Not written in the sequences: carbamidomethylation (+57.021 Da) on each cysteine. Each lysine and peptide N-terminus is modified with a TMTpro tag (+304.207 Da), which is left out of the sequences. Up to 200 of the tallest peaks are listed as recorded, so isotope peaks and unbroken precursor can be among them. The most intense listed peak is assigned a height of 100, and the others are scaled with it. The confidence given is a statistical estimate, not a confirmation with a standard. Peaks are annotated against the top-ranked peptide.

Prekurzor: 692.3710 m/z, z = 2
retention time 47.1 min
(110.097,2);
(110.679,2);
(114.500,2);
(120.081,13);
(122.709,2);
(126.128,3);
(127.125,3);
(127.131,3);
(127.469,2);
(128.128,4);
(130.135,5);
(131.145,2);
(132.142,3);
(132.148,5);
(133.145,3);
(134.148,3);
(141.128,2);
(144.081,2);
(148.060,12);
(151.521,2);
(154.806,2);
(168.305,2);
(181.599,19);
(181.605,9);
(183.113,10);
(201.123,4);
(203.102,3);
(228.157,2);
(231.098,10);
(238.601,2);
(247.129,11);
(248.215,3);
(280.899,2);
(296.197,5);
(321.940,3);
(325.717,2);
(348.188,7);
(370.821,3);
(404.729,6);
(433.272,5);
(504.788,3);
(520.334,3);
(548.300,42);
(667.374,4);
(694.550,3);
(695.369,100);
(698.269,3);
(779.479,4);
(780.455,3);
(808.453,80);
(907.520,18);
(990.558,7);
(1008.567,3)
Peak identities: 148.060 y1 +E, 247.129 y2 +V, 433.272 b2 +GA, 548.300 b3 +D, 695.369 b4 +F, 808.453 b5 +L, 907.520 b6 +V, 1008.567 b7 +T, 990.558 b7-H2O, 667.374 a4, 780.455 a5, 183.113 VT-H2O internal, 201.123 VT internal, 203.102 TE-CO internal, 231.098 TE internal, 120.081 imm(F), 126.128 reporter ion, 127.125 reporter ion, 127.131 reporter ion, 128.128 reporter ion, 130.135 reporter ion, 131.145 reporter ion, 132.142 reporter ion, 132.148 reporter ion, 133.145 reporter ion, 134.148 reporter ion
Suggested sequence: GADFLVTEVE - secure, 99%
PTMs: only the fixed ones; Mass error: +1.5 ppm; Cleavages seen: 8 of 9; Protein match: Pyruvate kinase PKM (Pkm, P52480); Taxon: Mus musculus; Measured neutral mass: 1382.727 Da; Order not shown by the fragments: G1-A2

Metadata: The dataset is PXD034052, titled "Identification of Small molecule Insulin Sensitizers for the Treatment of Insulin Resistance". Sample species: Mus musculus. Reduction, alkylation, SP3 cleanup, trypsin/Lys-C digestion, TMTpro-16plex labelling, pooling, basic pH reverse-phase fractionation (24 fractions, 12 analysed), stage-tip desalting, LC-MS/MS on Orbitrap Eclipse. The sample: multiplex: pooled TMTpro-16plex channels of mixed experimental conditions. Proteolysis was carried out with trypsin. MS instrument: Orbitrap Eclipse | fragmentation: HCD.